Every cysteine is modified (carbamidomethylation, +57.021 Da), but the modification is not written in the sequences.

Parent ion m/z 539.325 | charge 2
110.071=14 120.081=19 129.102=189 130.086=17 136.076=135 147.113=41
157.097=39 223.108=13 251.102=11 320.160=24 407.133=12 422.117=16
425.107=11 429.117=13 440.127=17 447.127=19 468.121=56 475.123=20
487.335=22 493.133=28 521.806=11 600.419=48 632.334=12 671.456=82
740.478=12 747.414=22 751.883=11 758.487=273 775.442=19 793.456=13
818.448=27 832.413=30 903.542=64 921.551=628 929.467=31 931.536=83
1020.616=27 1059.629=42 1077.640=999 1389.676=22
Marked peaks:
* 147.113 = y1 +K
* 487.335 = y4 +RAL
* 600.419 = y5 +L
* 671.456 = y6 +A
* 758.487 = y7 +S
* 921.551 = y8 +Y
* 1020.616 = y9 +V
* 157.097 = b2 +GV
* 320.160 = b3 +Y
* 747.414 = b7
* 818.448 = b8 +A
* 931.536 = b9 +L
* 130.086 = y1-NH3
* 740.478 = y7-H2O
* 903.542 = y8-H2O
* 129.102 = a2
* 1077.640 = precursor
* 223.108 = internal YS-CO
* 251.102 = internal YS
* 136.076 = imm. Y
Best hit: GVYSALRALK
P(correct): 0.99
Mods: none | Elemental formula: C49H84N14O13 | Monoisotopic mass: 1076.6342 Da | Bonds covered: 9 of 9 | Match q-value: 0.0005 | Taxon: Homo sapiens | Observed mass: 1076.635 Da

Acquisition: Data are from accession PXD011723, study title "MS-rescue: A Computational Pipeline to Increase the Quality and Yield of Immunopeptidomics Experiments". The sample material stems from Homo sapiens. Conditions of this sample: strain: Jurkat; material: cells; health: T-cell acute lymphoblastic leukemia; treatment: lysis with Triton X-100; dose: 0.113% (w/v); detergent concentration: high relative to critical micelle concentration; extract: HLA class I immunoprecipitation (W6/32); fraction: pooled odd fractions. Digestion protocol: none (no protease). Instrument: Orbitrap Fusion Lumos.